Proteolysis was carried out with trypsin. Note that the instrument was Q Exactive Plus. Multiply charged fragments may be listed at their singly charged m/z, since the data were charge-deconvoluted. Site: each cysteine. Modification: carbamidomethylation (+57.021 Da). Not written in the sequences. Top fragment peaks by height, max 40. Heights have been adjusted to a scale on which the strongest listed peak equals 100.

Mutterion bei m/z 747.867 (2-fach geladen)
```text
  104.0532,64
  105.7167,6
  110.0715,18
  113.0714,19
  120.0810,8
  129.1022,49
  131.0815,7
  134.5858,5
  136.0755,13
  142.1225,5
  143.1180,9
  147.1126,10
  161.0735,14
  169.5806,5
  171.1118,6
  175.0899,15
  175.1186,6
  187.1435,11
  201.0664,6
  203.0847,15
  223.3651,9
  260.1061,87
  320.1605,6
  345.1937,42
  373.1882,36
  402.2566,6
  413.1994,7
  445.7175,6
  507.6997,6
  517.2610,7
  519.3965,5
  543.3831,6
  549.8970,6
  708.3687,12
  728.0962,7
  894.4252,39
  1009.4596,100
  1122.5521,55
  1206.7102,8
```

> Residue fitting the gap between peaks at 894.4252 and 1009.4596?
The residue mass of aspartate (D) is 115.0269, which matches the gap of 115.0344.

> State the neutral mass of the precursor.
That works out to 1493.719 Da: (m/z − 1.00728) × 2.

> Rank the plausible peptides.
MAGLIDADTLMTSR
Probability correct: 0.99

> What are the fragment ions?
| m/z | ion |
|---|---|
| 104.0532 | imm(M) |
| 143.1180 | int GL-28 |
| 171.1118 | int GL |
| 175.0899 | a2 |
| 175.1186 | y1 |
| 203.0847 | b2 |
| 260.1061 | b3 |
| 345.1937 | a4 |
| 373.1882 | b4 |
| 708.3687 | y6 |
| 894.4252 | y8 |
| 1009.4596 | y9 |
| 1122.5521 | y10 |

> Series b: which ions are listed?
b2, b3 and b4.

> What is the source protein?
Cobyrinate a,c-diamide synthase (cbiA, A0A060HGA2), residues 359 to 372.